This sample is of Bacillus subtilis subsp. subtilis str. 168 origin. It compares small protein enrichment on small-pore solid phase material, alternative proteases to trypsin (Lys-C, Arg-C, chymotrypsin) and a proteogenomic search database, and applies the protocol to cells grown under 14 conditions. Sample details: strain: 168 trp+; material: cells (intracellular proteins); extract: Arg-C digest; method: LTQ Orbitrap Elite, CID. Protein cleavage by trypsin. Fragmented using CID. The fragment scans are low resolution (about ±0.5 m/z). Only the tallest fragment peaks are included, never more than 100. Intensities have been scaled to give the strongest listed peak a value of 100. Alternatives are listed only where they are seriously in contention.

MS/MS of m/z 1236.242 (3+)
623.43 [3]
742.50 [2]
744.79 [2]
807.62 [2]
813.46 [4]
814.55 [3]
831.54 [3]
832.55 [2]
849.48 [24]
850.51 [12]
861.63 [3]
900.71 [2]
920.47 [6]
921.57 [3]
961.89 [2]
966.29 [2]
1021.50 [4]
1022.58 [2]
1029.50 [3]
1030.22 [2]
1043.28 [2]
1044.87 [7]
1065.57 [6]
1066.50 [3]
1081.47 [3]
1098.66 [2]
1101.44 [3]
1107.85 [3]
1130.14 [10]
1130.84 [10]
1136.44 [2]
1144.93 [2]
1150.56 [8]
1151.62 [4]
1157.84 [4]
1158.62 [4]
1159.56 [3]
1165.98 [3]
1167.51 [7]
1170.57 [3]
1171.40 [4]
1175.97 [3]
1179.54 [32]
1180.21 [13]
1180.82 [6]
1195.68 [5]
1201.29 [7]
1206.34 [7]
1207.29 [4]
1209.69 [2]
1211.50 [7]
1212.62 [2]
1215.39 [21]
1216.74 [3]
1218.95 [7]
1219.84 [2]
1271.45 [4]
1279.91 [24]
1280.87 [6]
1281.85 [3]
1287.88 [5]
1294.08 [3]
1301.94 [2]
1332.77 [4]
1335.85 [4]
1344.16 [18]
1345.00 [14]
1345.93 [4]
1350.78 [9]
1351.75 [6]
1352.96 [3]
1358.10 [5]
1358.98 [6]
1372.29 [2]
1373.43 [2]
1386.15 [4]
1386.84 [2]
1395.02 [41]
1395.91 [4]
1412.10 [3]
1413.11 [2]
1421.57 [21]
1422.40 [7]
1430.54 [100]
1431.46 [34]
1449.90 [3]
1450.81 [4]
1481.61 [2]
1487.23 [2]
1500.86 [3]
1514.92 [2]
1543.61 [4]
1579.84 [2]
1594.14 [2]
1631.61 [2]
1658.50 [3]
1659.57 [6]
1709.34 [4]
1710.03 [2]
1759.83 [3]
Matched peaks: y6+ = 623.43, y8+ +PE = 849.48, y9+ +A = 920.47, y11+ +ET = 1150.56, y13+ +AE = 1350.78, y14+ +V = 1449.90, b10+ = 1044.87, b11+ +L = 1157.84, b22++ = 1179.54, y8-H2O+ = 831.54, y8+ iso1 = 850.51, y9+ iso1 = 921.57, y11+ iso1 = 1151.62, y13+ iso1 = 1351.75
Peptide candidates:
#1 LLTSKMADAILEAKQGEEEAEVAEETAPETETTTA, probability 90%
Elemental formula: C155H256N38O64S | Monoisotopic mass: 3705.7666 Da | Explained intensity: 18% | Bond coverage: 8 of 34 | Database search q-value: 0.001 | Protein match: Small ribosomal subunit protein uS2 (rpsB, P21464) | Residues: 212-246 | Precursor neutral mass: 3705.704 Da